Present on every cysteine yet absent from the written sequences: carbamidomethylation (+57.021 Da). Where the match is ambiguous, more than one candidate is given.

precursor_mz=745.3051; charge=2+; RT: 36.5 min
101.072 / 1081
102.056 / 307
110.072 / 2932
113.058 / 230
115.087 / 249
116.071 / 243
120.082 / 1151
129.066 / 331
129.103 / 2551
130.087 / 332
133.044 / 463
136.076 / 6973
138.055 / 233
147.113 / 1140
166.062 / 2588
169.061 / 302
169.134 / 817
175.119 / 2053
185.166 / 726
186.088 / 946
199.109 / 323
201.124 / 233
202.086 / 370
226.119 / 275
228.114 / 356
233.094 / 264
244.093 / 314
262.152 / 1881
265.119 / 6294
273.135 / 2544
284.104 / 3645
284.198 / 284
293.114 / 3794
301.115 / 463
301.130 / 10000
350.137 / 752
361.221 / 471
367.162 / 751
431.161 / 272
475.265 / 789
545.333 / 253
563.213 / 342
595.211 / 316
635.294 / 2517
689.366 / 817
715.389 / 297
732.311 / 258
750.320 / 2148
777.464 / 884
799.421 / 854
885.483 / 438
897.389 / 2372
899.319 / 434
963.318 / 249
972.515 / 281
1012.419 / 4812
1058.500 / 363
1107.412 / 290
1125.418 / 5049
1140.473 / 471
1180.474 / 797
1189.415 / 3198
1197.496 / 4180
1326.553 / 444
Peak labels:
175.119  y1
262.152  y2
361.221  y3
475.265  y4
635.294  y5
750.320  y6
897.389  y7
1012.419  y8
1140.473  y9
1197.496  y10
1326.553  y11
293.114  b2
350.137  b3
732.311  y6-H2O
1180.474  y10-NH3
265.119  a2
186.088  internal-GQ
244.093  internal-QD
301.115  internal-GQD
101.072  immonium Q
102.056  immonium E
120.082  immonium F
133.044  immonium C(cam)
136.076  immonium Y
Proposed sequence: YEGQDFDCNVSR
Chance of being right: 99%
Monoisotopic mass: 1488.5940 Da; Error: +1.1 ppm; Explained intensity: 50%; Backbone bonds with an ion: 11 of 11; Species: Homo sapiens

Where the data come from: This sample is of Homo sapiens origin. Sample details: material: bladder tissue; method: LC-MS/MS, Q Exactive HF. Which fragmentation method? HCD.